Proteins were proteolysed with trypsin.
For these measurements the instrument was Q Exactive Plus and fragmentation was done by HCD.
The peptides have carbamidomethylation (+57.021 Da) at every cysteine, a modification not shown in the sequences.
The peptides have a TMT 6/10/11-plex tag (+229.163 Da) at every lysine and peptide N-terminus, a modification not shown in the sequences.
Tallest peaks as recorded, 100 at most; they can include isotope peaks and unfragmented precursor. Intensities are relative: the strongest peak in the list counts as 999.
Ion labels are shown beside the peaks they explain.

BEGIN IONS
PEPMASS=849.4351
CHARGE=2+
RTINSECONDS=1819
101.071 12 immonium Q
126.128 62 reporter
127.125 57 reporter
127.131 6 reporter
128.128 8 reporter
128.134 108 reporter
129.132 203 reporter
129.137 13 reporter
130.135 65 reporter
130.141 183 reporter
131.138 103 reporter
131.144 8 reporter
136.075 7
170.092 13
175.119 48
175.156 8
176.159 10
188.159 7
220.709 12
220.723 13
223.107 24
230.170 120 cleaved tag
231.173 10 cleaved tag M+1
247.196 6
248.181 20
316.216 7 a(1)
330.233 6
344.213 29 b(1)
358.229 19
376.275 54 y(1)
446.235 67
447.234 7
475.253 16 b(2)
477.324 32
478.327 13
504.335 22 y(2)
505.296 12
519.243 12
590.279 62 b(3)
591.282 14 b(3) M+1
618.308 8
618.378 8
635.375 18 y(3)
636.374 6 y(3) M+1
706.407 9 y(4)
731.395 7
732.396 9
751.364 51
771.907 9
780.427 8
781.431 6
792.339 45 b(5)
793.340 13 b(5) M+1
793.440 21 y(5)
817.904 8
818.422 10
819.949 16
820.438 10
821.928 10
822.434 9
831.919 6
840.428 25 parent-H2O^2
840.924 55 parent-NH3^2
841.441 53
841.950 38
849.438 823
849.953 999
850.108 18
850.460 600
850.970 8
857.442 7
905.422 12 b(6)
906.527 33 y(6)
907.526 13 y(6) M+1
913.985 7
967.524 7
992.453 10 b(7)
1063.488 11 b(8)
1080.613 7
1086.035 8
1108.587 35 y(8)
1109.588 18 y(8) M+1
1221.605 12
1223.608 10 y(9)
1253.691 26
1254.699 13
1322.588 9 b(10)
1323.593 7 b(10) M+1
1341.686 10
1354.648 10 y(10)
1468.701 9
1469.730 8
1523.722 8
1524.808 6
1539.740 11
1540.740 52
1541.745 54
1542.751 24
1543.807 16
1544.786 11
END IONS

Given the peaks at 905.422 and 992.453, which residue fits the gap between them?
The residue matching the gap of 87.031 is serine (S), residue mass 87.032.

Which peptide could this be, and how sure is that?
NMDSDLSAMQK, probability 99%

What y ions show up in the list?
y1, y2, y3, y4, y5, y6, y8, y9 and y10.

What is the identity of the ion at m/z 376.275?
The annotation at m/z 376.275 is y(1), which stands for the last residue (K), charge 1+.